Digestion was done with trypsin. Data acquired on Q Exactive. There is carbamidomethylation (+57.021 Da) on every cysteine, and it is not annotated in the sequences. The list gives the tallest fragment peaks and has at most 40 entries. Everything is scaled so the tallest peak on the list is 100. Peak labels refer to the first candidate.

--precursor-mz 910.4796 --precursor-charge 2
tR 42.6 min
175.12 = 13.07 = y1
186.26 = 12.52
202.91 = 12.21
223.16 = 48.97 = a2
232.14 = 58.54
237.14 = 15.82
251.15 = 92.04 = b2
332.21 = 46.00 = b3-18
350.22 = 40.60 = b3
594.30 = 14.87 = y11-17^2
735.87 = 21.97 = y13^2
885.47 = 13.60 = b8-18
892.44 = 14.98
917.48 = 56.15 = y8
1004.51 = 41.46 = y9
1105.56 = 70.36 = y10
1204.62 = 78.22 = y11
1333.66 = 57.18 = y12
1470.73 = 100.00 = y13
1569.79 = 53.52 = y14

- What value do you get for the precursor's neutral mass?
  1818.945 Da, i.e. (m/z − 1.00728) × 2.

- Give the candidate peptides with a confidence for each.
  1. HLVHEVTSPQAFEGLR (prob. 99%)

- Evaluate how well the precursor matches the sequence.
  Compared with the calculated m/z (910.4761), the error amounts to +3.8 ppm.